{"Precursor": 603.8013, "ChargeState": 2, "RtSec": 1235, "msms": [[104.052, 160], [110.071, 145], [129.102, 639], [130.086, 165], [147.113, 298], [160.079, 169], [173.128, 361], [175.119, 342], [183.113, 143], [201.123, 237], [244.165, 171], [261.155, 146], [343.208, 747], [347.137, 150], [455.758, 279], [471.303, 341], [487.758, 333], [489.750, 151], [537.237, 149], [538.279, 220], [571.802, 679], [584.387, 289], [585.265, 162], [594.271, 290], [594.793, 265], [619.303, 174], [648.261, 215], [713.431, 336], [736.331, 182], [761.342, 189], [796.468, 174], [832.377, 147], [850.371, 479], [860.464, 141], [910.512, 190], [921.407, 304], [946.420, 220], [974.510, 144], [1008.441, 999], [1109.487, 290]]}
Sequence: MTNM(+15.99)ELKPAR 0.99
Molecular formula: C49H87N15O16S2
Precursor error: -1.3 ppm
Matched intensity: 43%
Bonds covered: 8 of 9
Neutral mass: 1205.588 Da
Order not shown by the fragments: P8-A9
Identified fragments:
ion	m/z
y1	175.12
y3	343.21
y4	471.30
y5	584.39
y6	713.43
y7	860.46
y8	974.51
y8^2+	487.76
y9^2+	538.28
b3	347.14
y7-CH4SO	796.47
y8-CH4SO	910.51
y8-CH4SO^2+	455.76
prec-CH4SO^2+	571.80
prec-H2O^2+	594.79
Imm-M	104.05
Looks chimeric with: VTSANC(+57.02)NDLSK [z=2] - y1 147.11, b2 201.12, y6 736.33, y7 850.37, y8 921.41, y9 1008.44, y10 1109.49

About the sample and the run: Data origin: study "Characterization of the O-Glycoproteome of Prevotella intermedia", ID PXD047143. Biological source: Prevotella intermedia ATCC 25611 = DSM 20706. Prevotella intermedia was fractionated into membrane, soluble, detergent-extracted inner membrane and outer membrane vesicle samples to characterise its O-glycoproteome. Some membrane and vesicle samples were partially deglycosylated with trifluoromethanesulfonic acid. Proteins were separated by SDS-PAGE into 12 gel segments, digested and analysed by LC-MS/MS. Sample conditions: strain: ATCC 25611. Digestion of the proteins employed trypsin. Mass spectrometer: Orbitrap Fusion Lumos.